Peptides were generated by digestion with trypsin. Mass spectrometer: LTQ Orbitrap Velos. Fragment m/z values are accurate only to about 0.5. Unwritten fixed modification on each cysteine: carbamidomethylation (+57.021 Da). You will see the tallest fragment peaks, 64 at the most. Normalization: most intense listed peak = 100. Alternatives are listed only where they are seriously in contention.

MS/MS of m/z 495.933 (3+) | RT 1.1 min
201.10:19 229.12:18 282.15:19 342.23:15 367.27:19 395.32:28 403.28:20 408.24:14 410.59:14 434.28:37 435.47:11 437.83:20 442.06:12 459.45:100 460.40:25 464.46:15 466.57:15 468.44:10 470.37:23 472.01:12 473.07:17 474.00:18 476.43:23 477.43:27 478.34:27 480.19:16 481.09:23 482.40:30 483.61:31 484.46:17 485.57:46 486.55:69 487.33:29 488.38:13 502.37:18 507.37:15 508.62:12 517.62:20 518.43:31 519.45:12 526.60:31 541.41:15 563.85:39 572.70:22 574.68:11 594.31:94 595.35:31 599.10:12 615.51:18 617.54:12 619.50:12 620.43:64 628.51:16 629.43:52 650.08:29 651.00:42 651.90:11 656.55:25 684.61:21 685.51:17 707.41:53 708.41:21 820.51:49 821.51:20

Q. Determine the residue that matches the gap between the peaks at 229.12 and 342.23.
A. Peak-to-peak difference 113.11; matches leucine or isoleucine (L/I), residue mass 113.08.

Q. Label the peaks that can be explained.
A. 434.28 y4, 820.51 y8, 629.43 y13^2, 229.12 b2 +DI, 342.23 b3 +L, 656.55 b14^2, 201.10 a2, 470.37 b5 or b10^2, 435.47 y4 M+1, 821.51 y8 M+1

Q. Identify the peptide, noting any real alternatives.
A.
- DILGAPVGDTLTSAR (very strong, 98%)

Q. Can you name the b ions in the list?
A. b2, b3 and b14.

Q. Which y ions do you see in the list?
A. y4, y8 and y13.

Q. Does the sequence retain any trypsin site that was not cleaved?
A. Count: 0.

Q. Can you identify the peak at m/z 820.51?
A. Assignment for m/z 820.51: y8, i.e. the last 8 residues (GDTLTSAR), charge 1+.